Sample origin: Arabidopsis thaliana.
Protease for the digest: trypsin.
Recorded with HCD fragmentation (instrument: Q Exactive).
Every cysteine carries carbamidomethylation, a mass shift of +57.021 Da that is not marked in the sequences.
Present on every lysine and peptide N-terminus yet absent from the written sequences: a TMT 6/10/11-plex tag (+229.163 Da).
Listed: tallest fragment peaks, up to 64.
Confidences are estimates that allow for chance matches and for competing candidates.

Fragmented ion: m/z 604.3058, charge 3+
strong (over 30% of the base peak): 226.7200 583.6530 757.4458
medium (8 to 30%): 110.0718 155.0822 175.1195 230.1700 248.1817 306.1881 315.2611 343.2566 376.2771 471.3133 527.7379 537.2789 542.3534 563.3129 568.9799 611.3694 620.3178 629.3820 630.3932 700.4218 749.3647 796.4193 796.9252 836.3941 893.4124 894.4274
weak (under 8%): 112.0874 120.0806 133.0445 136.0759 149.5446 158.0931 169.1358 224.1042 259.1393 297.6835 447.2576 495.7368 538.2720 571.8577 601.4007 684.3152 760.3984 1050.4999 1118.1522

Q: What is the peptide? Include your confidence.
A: IQASAGPGSEM(ox)GGFTR
How sure: 0.90

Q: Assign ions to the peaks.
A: 757.45 b6, 175.12 y1, 629.38 b4, 230.17 intact tag, 471.31 b2, 542.35 b3, 893.41 y9-CH4SO, 537.28 y5, 700.42 b5, 620.32 y6-CH4SO, 343.26 b1, 611.37 b4-H2O, 749.36 y7-CH4SO, 894.43 y9-CH4SO 13C, 527.74 y10++, 836.39 y8-CH4SO, 630.39 b4 13C, 315.26 a1, 684.32 y6, 158.09 y1-NH3, 112.09 imm R-NH3, 120.08 imm F, 495.74 y10-CH4SO++, 259.14 y2-NH3

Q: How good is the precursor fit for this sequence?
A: Against the calculated m/z of 604.3034, the error is +4.0 ppm.

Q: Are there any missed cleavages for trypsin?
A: Zero.